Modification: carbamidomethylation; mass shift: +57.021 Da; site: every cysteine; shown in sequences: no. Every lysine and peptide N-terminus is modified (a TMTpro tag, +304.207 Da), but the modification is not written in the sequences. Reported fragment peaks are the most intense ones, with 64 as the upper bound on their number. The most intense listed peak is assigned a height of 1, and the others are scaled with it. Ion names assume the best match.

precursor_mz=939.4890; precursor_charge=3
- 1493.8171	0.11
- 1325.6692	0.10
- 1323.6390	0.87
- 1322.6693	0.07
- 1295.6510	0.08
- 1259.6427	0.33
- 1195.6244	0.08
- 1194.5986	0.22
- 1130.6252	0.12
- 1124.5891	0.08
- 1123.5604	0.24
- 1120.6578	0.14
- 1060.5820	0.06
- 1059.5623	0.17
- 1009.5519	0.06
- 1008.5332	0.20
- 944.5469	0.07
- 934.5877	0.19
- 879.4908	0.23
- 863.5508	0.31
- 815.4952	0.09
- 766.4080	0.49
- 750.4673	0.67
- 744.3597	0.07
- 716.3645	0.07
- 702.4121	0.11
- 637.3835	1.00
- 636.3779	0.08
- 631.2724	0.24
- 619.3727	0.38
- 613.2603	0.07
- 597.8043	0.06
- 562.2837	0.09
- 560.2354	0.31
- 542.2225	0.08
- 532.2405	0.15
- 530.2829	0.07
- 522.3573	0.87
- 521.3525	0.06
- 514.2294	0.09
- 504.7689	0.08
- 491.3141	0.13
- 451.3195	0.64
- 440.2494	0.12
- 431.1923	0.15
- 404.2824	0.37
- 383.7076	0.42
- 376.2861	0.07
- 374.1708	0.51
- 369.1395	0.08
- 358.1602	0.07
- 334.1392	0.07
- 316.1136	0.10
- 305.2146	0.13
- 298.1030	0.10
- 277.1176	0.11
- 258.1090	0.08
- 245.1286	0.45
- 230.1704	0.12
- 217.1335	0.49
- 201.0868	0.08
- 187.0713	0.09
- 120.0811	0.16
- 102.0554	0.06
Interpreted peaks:
451.32	y1
522.36	y2
637.38	y3
750.47	y4
863.55	y5
934.59	y6
1120.66	y8
1493.82	y11
404.28	b1
491.31	b2
619.37	b3
766.41	b4
879.49	b5
1008.53	b6
1123.56	b7
1194.60	b8
1323.64	b9
702.41	b4-CH4SO
815.50	b5-CH4SO
1059.56	b7-CH4SO
1259.64	b9-CH4SO
376.29	a1
1295.65	a9
187.07	int(DA)
201.09	int(AE)
217.13	int(PF-CO)
245.13	int(PF)
258.11	int(GEA)
277.12	int(FE)
298.10	int(EDA-H2O)
316.11	int(EDA)
334.14	int(FEG)
358.16	int(IED)
374.17	int(EPF)
431.19	int(PFEG)
560.24	int(PFEGE)
631.27	int(PFEGEA)
102.06	Imm-E
120.08	Imm-F
305.21	tag ion
Best hit: VSQM[Oxidation]IEDAEPFEGEALLDAK [secure]
PTMs: oxidation on M4 | Theoretical neutral mass: 2815.4447 Da | Error: +0.2 ppm | Explained intensity: 83% | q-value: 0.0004 | Neutral mass: 2815.445 Da | Residues the ladder does not order: P10-E12, G13-E14

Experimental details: The sample was sourced from Arabidopsis thaliana. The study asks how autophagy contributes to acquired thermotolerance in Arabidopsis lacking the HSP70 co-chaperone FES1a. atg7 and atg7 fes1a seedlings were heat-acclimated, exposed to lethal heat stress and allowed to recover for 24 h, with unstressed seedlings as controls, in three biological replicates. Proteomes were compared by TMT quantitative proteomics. Sample conditions: material: seedlings; medium: MS solid medium. The protease used was trypsin. Instrument = Q Exactive HF; fragmentation = HCD.